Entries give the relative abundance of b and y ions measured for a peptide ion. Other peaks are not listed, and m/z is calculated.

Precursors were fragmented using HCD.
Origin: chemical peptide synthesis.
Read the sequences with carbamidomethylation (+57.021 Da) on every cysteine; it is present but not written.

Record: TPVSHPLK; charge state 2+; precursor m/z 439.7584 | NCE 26
<147.1128, 13> <y1>
<199.1077, 12> <b2>
<260.1969, 2> <y2>
<298.1761, 4> <b3>
<340.7081, 6> <y6^2>
<357.2496, 19> <y3>
<366.7056, 1> <b7^2>
<385.2082, 2> <b4>
<389.2345, 100> <y7^2>
<494.3085, 4> <y4>
<522.2671, 7> <b5>
<581.3406, 26> <y5>
<619.3198, 2> <b6>
<680.4090, 34> <y6>
<732.4039, 7> <b7>
<777.4617, 12> <y7>

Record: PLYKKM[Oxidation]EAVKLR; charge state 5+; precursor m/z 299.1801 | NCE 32
<175.1190, 100> <y1>
<208.6526, 3> <y3^2>
<211.1441, 24> <b2>
<258.1868, 9> <y4^2>
<288.2030, 99> <y2>
<293.7054, 4> <y5^2>
<374.2074, 5> <b3>
<416.2980, 72> <y3>
<515.3664, 22> <y4>
<586.4035, 18> <y5>
<715.4461, 19> <y6>
<862.4815, 3> <y7>

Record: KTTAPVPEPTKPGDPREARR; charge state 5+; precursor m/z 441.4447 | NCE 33
<175.1190, 18> <y1>
<201.6322, 7> <y3^2>
<230.1499, 5> <b2>
<250.1474, 2> <b5^2>
<262.1561, 48> <y6^3>
<384.2204, 23> <b11^3>
<392.7305, 100> <y6^2>
<402.2347, 29> <b4>
<460.5883, 2> <y12^3>
<461.2556, 1> <b9^2>
<499.2875, 8> <b5>
<527.2811, 7> <y9^2>
<591.3286, 2> <y10^2>
<598.3559, 6> <b6>
<641.8524, 2> <y11^2>
<690.3787, 8> <y12^2>
<784.4537, 2> <y6>